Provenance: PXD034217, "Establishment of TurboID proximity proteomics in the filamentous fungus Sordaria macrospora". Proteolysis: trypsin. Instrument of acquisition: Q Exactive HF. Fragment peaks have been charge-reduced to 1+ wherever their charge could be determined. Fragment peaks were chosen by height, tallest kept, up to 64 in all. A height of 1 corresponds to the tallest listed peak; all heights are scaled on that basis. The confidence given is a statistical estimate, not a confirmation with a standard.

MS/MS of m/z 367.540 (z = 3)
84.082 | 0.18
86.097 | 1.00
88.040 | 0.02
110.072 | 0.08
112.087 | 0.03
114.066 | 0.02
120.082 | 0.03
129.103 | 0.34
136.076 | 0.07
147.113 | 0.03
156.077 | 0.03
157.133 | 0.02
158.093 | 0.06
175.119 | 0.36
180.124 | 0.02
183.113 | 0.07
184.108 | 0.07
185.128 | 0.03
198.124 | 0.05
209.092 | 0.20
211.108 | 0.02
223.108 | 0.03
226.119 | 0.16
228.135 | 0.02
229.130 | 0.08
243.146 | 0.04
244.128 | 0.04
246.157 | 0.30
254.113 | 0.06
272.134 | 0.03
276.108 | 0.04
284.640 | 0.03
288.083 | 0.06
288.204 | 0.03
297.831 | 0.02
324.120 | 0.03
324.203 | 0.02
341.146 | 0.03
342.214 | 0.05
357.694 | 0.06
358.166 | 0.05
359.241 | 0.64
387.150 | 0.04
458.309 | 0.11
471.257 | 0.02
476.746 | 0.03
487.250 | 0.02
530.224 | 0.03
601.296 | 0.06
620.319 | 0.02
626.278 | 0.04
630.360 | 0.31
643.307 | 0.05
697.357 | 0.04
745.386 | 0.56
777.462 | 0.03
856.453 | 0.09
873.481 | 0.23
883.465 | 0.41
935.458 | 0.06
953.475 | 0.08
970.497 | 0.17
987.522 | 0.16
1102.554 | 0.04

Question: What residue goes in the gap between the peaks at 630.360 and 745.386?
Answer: Between the peaks lies a gap of 115.026, matching aspartate (D), for which the residue mass is 115.027.

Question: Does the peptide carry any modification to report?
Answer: Yes, this peptide has carbamidomethylation on D5.

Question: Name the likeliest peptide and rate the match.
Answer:
* LNKDD(cam)VLAR | fairly high, 90%

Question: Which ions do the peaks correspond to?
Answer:
| m/z | ion |
|---|---|
| 84.082 | imm K-NH3 |
| 86.097 | imm L/I |
| 88.040 | imm D |
| 112.087 | imm R-NH3 |
| 157.133 | internal LA-CO |
| 158.093 | y1-NH3 |
| 175.119 | y1 |
| 180.124 | y3^2 |
| 185.128 | internal LA |
| 211.108 | b2-NH3 |
| 228.135 | b2 |
| 229.130 | y2-NH3 |
| 243.146 | internal NK |
| 244.128 | internal KD |
| 246.157 | y2 |
| 288.083 | internal DD(cam) |
| 342.214 | y3-NH3 |
| 359.241 | y3 |
| 387.150 | internal DD(cam)V |
| 458.309 | y4 |
| 471.257 | b4 |
| 530.224 | internal NKDD(cam) |
| 626.278 | b5-NH3 |
| 630.360 | y5 |
| 643.307 | b5 |
| 745.386 | y6 |
| 856.453 | y7-NH3 |
| 873.481 | y7 |
| 970.497 | y8-NH3 |
| 987.522 | y8 |

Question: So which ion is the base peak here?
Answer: The peak at m/z 86.097 is imm L/I: the immonium ion of leucine or isoleucine.

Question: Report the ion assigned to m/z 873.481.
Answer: The peak at m/z 873.481 is the ion y7, which here means the last 7 residues (KDDVLAR), charge 1+.

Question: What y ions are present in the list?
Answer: y1, y2, y3, y4, y5, y6, y7 and y8.

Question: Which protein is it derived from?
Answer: Pyruvate carboxylase (SMACR_05967, A0A8S8ZUM7), residues 896 to 904.